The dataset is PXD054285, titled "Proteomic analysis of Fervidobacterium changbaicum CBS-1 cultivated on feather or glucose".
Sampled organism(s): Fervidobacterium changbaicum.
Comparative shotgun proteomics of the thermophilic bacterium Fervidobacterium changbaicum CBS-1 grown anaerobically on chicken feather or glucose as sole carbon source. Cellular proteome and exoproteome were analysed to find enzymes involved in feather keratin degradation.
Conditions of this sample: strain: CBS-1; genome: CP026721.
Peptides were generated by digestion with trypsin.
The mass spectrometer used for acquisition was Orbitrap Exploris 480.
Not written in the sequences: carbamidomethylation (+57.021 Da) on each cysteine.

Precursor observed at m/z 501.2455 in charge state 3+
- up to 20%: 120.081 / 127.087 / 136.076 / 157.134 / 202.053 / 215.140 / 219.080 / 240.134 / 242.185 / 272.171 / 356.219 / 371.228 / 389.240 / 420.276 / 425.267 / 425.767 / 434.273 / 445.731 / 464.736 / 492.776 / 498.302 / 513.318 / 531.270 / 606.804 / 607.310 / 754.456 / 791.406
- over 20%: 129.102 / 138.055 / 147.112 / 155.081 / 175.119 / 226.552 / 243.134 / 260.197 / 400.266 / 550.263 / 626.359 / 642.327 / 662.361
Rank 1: AM(+15.99)AIGNHEFDKPR
Confidence in the match: firm
Alternatives: none found
PTMs: oxidation on M2; Error: +0.2 ppm; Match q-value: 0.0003; Source protein: Bifunctional UDP-sugar hydrolase/5'-nucleotidase (CBS1_01430, A0ABX5QQ00); Location: 98-110; Species: Fervidobacterium changbaicum; Neutral mass: 1500.715 Da
Marked peaks: 175.119 (y1 +R), 272.171 (y2 +P), 400.266 (y3 +K), 662.361 (y5 +FD), 791.406 (y6 +E), 464.736 (y7^2+ +H), 550.263 (y9^2+ +GN), 606.804 (y10^2+ +I), 642.327 (y11^2+ +A), 219.080 (b2 +AM(+15.99)), 155.081 (b2-CH4SO), 120.081 (F immonium), 607.310 (y10^2+ 13C)